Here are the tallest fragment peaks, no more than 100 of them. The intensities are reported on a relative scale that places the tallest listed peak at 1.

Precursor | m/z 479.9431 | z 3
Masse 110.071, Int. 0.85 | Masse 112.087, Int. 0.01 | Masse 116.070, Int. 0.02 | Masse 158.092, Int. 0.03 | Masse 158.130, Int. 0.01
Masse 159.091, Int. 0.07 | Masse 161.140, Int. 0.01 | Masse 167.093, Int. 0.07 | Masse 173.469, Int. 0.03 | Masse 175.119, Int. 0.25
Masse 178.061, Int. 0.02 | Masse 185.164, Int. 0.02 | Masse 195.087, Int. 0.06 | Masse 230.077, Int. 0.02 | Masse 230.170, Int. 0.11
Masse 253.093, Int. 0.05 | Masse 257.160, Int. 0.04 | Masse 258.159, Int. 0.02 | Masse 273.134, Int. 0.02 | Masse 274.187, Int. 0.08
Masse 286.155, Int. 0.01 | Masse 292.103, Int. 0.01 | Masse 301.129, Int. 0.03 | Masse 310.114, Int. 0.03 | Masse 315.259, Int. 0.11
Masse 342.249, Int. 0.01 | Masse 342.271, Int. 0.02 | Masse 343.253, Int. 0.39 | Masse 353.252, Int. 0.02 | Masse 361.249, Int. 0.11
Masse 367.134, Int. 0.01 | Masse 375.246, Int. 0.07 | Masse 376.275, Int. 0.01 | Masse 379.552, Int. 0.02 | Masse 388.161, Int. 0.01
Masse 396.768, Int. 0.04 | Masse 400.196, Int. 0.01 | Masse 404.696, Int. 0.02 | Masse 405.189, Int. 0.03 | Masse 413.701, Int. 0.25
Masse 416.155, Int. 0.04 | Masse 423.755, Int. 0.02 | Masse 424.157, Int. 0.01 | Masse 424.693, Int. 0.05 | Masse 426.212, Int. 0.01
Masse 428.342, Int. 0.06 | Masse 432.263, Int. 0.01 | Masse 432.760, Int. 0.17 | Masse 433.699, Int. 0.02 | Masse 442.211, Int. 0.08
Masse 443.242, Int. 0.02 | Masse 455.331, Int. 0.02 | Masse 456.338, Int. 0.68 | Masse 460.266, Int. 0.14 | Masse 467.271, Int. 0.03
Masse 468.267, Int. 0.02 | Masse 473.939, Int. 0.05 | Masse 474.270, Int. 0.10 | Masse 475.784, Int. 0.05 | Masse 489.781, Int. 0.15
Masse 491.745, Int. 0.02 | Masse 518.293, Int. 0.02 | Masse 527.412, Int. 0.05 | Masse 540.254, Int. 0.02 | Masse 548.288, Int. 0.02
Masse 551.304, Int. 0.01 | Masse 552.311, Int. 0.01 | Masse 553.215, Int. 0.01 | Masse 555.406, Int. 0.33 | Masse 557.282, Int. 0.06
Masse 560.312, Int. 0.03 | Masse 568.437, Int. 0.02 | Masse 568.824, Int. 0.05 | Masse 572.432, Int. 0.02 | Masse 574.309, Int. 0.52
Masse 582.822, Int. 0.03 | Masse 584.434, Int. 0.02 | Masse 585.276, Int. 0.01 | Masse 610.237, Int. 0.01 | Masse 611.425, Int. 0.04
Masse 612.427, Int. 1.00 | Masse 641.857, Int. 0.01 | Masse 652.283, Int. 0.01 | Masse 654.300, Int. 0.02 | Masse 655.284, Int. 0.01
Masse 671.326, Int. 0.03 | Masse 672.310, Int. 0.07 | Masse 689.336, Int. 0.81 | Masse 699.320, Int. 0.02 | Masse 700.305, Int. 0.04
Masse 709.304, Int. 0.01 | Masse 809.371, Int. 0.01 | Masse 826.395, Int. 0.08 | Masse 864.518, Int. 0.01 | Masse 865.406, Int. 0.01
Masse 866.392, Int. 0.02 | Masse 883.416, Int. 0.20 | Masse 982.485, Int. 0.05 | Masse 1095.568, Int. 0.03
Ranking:
  [TMT6plex]-ILVGHDNWVR (confidence 99%)
Modified residues: a TMT 6/10/11-plex tag on the N-terminus; Chemical formula: C63[13C]4H105N18[15N]O16; Calculated monoisotopic mass: 1436.8091 Da; Precursor mass error: -1.1 ppm; Share of listed intensity explained: 89%; Bond coverage: 9 of 9; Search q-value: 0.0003; Protein: Nuclear distribution protein PAC1 (PAC1, G0S3A8); Organism: Chaetomium thermophilum; Neutral mass: 1436.807 Da
Peak assignments:
175.119 → y1+
274.187 → y2+
460.266 → y3+
574.309 → y4+
689.336 → y5+
826.395 → y6+
413.701 → y6++
883.416 → y7+
442.211 → y7++
982.485 → y8+
491.745 → y8++
1095.568 → y9+
548.288 → y9++
343.253 → b1+
456.338 → b2+
555.406 → b3+
612.427 → b4+
375.246 → b5++
864.518 → b6+
432.760 → b6++
489.781 → b7++
582.822 → b8++
158.092 → y1-NH3+
257.160 → y2-NH3+
443.242 → y3-NH3+
557.282 → y4-NH3+
671.326 → y5-H2O+
672.310 → y5-NH3+
809.371 → y6-NH3+
404.696 → y6-H2O++
405.189 → y6-NH3++
865.406 → y7-H2O+
866.392 → y7-NH3+
433.699 → y7-NH3++
423.755 → b6-H2O++
315.259 → a1+
428.342 → a2+
527.412 → a3+
584.434 → a4+
473.939 → prec-H2O+++
474.270 → prec-NH3+++
167.093 → int. GH-CO
195.087 → int. GH
230.077 → int. DN
253.093 → int. HD
258.159 → int. WV-CO
273.134 → int. NW-CO
286.155 → int. WV
301.129 → int. NW
310.114 → int. GHD
367.134 → int. HDN
400.196 → int. NWV
416.155 → int. DNW
424.157 → int. GHDN
553.215 → int. HDNW
110.071 → Imm-H
112.087 → Imm-R-NH3
159.091 → Imm-W
230.170 → whole tag

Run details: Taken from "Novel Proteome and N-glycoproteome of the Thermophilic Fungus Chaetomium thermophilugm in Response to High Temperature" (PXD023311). This sample is of Thermochaetoides thermophila origin. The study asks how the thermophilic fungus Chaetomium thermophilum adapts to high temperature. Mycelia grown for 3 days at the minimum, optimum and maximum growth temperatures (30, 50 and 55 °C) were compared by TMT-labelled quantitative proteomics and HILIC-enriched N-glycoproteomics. Recorded for this sample: strain: CGMCC 3.17990; material: mycelium; medium: CCM medium; time: 3 days growth; temperature: 30, 50 and 55 °C mixed in one TMT set; fraction: 1. Digested with trypsin. The peptide ions were fragmented by HCD; the mass spectrometer was Q Exactive Plus.